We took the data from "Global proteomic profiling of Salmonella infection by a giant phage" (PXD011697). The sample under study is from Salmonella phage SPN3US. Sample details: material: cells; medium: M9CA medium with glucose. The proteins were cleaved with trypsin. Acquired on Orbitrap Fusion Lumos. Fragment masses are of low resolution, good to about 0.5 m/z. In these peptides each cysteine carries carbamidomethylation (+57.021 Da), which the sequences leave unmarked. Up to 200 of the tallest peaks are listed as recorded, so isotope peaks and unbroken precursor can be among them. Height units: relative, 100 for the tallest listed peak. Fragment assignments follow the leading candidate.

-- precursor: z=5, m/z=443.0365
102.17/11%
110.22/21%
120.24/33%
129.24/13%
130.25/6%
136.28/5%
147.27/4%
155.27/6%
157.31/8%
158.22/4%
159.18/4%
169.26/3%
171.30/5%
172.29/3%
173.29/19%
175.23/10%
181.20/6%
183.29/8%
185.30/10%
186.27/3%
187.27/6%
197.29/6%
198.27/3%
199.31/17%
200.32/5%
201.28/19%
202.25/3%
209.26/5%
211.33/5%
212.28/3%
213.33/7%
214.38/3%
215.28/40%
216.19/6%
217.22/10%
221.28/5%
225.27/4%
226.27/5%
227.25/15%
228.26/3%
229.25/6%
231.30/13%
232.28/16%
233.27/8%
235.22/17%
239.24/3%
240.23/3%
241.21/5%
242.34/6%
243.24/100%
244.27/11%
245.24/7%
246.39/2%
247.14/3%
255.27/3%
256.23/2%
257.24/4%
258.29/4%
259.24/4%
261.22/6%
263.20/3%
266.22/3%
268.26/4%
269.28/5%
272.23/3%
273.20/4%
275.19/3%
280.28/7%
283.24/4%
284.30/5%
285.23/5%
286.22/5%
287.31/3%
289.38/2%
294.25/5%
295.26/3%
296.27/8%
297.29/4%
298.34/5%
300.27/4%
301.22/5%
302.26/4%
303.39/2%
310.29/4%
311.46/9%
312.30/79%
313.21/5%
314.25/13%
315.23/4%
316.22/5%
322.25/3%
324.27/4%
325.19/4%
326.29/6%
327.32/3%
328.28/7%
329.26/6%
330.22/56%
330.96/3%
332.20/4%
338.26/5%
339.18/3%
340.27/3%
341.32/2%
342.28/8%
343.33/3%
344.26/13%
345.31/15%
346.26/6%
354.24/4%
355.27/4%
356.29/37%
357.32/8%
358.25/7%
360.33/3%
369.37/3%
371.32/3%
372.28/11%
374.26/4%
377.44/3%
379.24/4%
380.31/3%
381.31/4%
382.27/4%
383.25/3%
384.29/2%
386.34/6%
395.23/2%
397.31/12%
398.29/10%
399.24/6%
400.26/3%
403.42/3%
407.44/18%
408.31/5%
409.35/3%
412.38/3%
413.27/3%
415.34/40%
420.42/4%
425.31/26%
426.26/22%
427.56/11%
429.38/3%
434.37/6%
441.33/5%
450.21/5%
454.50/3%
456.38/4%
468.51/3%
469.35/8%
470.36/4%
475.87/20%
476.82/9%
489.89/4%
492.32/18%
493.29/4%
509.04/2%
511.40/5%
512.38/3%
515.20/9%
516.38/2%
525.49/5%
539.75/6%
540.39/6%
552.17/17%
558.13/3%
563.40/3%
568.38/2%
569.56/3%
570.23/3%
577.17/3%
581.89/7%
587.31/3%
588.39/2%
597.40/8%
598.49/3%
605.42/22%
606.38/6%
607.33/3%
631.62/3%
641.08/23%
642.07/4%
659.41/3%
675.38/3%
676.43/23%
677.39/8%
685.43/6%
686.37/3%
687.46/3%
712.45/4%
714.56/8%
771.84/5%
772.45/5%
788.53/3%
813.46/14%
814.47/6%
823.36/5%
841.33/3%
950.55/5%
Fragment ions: 175.23 y1 +R, 232.28 y2 +G, 345.31 y3 +L, 173.29 y3 2+, 492.32 y4 +F, 605.42 y5 +L, 676.43 y6 +A, 813.46 y7 +H, 407.44 y7 2+, 950.55 y8 +H, 475.87 y8 2+, 641.08 y11 2+ +SDK, 515.20 y13 3+ +DF, 243.24 b2 +IE, 356.29 b3 +L, 469.35 b4 +L, 540.39 b5 +A, 215.28 a2, 110.22 imm. H, 120.24 imm. F, 357.32 b3 M+1, 493.29 y4 M+1, 606.38 y5 M+1, 677.39 y6 M+1, 814.47 y7 M+1
Peptide matches:
1. IELLAEDFSDKHHALFLGR (firm, 99%)
Backbone bonds with an ion: 14 of 18 | Order not fixed by the main ion series: I1-E2, D7-F8, S9-K11